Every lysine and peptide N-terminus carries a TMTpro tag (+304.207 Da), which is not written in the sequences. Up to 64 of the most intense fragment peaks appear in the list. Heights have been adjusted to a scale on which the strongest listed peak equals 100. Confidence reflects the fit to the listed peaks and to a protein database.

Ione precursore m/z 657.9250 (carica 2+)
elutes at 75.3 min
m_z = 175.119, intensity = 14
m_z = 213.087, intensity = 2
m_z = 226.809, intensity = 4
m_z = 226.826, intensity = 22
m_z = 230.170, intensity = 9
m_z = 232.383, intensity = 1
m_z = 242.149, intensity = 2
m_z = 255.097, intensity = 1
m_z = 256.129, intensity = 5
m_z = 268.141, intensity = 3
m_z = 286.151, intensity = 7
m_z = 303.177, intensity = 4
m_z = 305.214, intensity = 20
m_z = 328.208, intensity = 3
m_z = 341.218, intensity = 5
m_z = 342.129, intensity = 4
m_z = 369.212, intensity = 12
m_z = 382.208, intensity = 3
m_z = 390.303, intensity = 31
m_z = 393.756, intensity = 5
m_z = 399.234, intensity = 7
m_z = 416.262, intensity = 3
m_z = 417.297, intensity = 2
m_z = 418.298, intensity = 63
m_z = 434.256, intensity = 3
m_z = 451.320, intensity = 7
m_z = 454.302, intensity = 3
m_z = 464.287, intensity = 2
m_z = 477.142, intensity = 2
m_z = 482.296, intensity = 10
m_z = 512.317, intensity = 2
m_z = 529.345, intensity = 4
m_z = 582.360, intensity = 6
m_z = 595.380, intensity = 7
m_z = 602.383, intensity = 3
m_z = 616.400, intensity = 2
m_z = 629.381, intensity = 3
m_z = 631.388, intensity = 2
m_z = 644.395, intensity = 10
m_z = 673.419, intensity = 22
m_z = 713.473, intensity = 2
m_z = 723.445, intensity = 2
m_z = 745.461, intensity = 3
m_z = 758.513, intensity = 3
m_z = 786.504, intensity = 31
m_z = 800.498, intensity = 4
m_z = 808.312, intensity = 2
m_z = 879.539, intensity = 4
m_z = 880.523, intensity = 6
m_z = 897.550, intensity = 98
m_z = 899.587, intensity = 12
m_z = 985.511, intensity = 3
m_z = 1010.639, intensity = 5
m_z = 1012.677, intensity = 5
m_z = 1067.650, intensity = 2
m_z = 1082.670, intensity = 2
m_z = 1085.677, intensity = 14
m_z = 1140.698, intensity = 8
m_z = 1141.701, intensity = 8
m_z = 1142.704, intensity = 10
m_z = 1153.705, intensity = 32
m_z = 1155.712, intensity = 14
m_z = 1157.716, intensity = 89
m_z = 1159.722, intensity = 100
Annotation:
ion	m/z
y1 +R	175.119
y2 +Q	303.177
y3 +L	416.262
y4 +I	529.345
y6 +AI	713.473
y7 +S	800.498
y8 +P	897.550
b1 +L	418.298
b3 +PS	602.383
b4 +A	673.419
b5 +I	786.504
b6 +I	899.587
b7 +L	1012.677
y2-NH3	286.151
y3-NH3	399.234
y4-NH3	512.317
y8-H2O	879.539
y8-NH3	880.523
a1	390.303
a5	758.513
internal LQ	242.149
internal PSA	256.129
internal PSAI	369.212
internal PSAII	482.296
internal PSAIIL	595.380
cleaved tag	305.214
Proposed sequence: LPSAIILQR
Certainty: very high
Runners-up: none in contention
Molecular formula: C54[13C]7H108N14[15N]2O15; Theoretical neutral mass: 1313.8356 Da; Mass error: -0.1 ppm; Explained intensity: 49%; Bonds covered: 8 of 8; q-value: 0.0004; Observed mass: 1313.835 Da; Order not shown by the fragments: none

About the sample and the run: The peptides result from digestion with trypsin. The mass spectrometer used for acquisition was Orbitrap Fusion Lumos.